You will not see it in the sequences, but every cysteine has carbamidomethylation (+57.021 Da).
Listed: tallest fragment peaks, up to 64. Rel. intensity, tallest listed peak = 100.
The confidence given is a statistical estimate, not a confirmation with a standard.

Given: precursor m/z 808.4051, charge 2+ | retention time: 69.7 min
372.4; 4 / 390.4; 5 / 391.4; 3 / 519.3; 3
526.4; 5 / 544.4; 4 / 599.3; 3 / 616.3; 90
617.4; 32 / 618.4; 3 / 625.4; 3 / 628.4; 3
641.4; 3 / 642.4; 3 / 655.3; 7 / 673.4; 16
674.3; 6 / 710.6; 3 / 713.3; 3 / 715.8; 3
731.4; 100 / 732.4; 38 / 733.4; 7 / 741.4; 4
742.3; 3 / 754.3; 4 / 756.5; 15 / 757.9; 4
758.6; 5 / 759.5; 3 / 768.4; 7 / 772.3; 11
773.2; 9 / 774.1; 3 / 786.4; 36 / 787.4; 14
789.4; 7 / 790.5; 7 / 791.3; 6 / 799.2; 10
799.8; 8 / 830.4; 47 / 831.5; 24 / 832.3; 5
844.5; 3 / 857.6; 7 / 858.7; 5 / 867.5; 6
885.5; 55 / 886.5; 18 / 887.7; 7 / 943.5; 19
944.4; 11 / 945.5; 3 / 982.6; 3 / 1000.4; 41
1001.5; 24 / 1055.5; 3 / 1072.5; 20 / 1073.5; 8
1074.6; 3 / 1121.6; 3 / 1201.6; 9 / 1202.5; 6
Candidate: LGMLEEIVDPESQR
Posterior probability: 0.99
Lower-ranked matches: none found
Modifications: none | Molecular formula: C68H114N18O25S | Mass error: +2.1 ppm | Protein: Cholesterol side-chain cleavage enzyme, mitochondrial (Cyp11a1, P14137) | Residues: 217-230 | Observed mass: 1614.796 Da | Residues whose order the peaks leave open: L1-L4, S12-R14
What each peak is:
390.4	y3
519.3	y4
616.3	y5
731.4	y6
830.4	y7
943.5	y8
1072.5	y9
1201.6	y10
544.4	b5
673.4	b6
786.4	b7
885.5	b8
1000.4	b9
599.3	y5-NH3
713.3	y6-H2O
1055.5	y9-NH3
526.4	b5-H2O
655.3	b6-H2O
768.4	b7-H2O
867.5	b8-H2O
982.6	b9-H2O
799.2	precursor-H2O²⁺
617.4	y5 M+1
674.3	b6 M+1
732.4	y6 M+1
787.4	b7 M+1
831.5	y7 M+1
886.5	b8 M+1
944.4	y8 M+1
1001.5	b9 M+1
1073.5	y9 M+1
1202.5	y10 M+1

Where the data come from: Derived from Rattus norvegicus. Digested with trypsin. How were the spectra acquired? On LTQ Orbitrap Velos, using CID. Fragments were measured at unit resolution, so match them within 0.5 m/z.